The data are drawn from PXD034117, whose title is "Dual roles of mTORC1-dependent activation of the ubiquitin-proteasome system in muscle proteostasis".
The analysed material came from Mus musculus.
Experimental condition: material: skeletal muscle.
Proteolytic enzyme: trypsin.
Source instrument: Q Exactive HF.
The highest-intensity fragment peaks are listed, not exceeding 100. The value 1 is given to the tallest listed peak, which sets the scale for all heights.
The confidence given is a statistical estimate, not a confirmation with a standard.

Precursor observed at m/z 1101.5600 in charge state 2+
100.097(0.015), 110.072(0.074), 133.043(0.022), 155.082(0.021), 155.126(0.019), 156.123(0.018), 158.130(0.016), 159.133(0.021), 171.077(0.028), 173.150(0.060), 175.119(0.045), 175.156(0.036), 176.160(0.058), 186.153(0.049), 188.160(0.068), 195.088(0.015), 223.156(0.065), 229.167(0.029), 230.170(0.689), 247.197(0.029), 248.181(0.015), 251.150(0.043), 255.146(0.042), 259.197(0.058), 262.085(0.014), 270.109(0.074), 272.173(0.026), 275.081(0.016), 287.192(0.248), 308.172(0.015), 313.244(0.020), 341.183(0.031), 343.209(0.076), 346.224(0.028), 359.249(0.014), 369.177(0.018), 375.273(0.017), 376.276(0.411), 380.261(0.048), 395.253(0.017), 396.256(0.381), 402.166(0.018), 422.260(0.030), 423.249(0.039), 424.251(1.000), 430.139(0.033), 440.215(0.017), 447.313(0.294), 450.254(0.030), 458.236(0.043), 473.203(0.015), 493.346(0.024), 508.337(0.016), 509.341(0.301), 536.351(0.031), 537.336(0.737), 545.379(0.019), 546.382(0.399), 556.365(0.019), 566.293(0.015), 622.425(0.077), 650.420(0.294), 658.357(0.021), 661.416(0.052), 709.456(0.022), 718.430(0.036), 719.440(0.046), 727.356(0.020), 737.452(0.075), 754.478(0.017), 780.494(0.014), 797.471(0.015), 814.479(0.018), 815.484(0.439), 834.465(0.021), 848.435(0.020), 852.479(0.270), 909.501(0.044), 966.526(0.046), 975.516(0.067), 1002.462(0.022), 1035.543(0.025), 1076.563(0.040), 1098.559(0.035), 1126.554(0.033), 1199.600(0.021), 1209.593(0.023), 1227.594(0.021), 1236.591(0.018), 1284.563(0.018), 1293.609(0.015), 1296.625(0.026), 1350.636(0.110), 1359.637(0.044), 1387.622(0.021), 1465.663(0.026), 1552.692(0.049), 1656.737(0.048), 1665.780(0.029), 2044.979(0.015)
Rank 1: (+229.16)-GHIISDGGC(+57.02)TC(+57.02)PGDVAK(+229.16) 99%
Modified residues: a TMT 6/10/11-plex tag on the N-terminus, carbamidomethylation on C9, carbamidomethylation on C11 and a TMT 6/10/11-plex tag on K17
Precursor error: +3.6 ppm
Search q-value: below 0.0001
Precursor neutral mass: 2201.105 Da
Marked peaks:
110.072  immonium H
133.043  immonium C(cam)
155.082  int PG
223.156  int HI-CO
230.170  whole tag
251.150  int HI
259.197  a1
262.085  int C(+57.02)T
270.109  int PGD
275.081  int GGC(+57.02)
287.192  b1
359.249  y1-NH3
369.177  int PGDV
376.276  y1
396.256  a2
424.251  b2
430.139  int C(+57.02)PGD
440.215  int PGDVA
447.313  y2
509.341  a3
537.336  b3
546.382  y3
622.425  a4
650.420  b4
709.456  a5
718.430  y5
719.440  b5-H2O
737.452  b5
797.471  y6-H2O
815.484  y6
834.465  b6-H2O
852.479  b6
909.501  b7
966.526  b8
975.516  y7
1076.563  y8
1098.559  a9
1126.554  b9
1199.600  a10
1209.593  b10-H2O
1227.594  b10
1236.591  y9
1293.609  y10
1350.636  y11
1359.637  a11
1387.622  b11
1465.663  y12
1552.692  y13
1656.737  b14
1665.780  y14